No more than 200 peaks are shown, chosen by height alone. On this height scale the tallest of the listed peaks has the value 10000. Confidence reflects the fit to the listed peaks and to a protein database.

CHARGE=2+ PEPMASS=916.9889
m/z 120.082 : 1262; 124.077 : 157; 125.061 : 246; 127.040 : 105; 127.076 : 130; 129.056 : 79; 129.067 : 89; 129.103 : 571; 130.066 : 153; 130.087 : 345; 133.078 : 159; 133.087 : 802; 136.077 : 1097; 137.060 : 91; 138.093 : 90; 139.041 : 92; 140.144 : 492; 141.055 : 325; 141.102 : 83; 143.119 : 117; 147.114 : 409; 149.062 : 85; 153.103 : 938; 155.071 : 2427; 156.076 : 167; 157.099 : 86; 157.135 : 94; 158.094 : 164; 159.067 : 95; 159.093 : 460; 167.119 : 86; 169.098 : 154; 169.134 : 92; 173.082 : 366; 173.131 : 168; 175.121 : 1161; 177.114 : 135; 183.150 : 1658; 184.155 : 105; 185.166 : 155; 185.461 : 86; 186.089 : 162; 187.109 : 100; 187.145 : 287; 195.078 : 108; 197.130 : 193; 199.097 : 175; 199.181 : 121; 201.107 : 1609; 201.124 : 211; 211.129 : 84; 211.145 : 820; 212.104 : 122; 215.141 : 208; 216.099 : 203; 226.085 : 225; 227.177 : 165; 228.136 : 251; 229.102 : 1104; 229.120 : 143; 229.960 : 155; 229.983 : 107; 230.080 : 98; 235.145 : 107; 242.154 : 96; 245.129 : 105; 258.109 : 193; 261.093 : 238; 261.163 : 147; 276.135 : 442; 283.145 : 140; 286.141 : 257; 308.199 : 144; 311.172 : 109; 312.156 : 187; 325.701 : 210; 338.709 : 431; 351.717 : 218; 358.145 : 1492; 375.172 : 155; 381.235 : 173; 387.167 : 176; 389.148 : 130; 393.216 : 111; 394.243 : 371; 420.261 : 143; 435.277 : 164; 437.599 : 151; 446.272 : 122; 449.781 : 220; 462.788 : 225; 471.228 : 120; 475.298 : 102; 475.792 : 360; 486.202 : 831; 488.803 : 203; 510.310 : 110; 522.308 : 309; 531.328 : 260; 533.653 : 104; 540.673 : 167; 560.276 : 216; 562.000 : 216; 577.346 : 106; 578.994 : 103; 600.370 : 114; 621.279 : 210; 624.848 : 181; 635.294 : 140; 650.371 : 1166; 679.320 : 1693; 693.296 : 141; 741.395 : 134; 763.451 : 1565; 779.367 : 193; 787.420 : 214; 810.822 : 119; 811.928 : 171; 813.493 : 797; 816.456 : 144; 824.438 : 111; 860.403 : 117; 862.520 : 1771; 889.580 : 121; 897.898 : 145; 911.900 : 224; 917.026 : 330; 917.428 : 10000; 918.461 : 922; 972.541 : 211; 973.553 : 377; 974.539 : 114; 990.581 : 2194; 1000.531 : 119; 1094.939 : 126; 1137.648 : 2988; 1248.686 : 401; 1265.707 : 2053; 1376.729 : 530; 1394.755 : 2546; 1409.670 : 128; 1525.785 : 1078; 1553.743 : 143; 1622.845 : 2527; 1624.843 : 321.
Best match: PLPMEQFQVIQSFLR
Posterior probability: 99%
Molecular formula: C85H133N21O22S | Precursor error: -1.2 ppm | Share of listed intensity explained: 49% | Backbone bonds with an ion: 12 of 14 | Protein's organism: Homo sapiens | Measured neutral mass: 1831.963 Da
Interpreted peaks:
175.121 y1
435.277 y3
522.308 y4
650.371 y5
763.451 y6
862.520 y7
990.581 y8
1137.648 y9
1265.707 y10
1394.755 y11
1525.785 y12
1622.845 y13
811.928 y13++
211.145 b2
308.199 b3
158.094 y1-NH3
973.553 y8-NH3
1248.686 y10-NH3
624.848 y10-NH3++
1376.729 y11-H2O
679.320 b6-NH3
183.150 a2
201.107 internal PM-CO
216.099 internal QS
228.136 internal QV
229.102 internal PM
258.109 internal EQ
261.093 internal ME
261.163 internal FL
276.135 internal QF
358.145 internal PME
471.228 internal LPME
486.202 internal PMEQ
120.082 imm F
184.155 a2 iso1

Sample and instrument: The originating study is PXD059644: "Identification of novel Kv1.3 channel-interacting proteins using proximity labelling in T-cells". Biological source: Homo sapiens. Proximity-labelling proteomics to find proteins interacting with the Kv1.3 potassium channel in Jurkat T cells. TurboID was fused to the N or C terminus of Kv1.3, or to a C-terminal fusion lacking the PDZ-binding motif, and stably expressed. Biotinylated proteins (streptavidin pull-down) and whole-cell proteomes were compared with untransduced control cells (n=3 per group). Sample conditions: strain: Jurkat clone E6-1; material: cells; medium: RPMI-1640 with 10% FBS. Proteolytic enzyme: trypsin. Spectrometer: Q Exactive. Where isotope peaks gave a fragment's charge, it was converted to its singly charged m/z.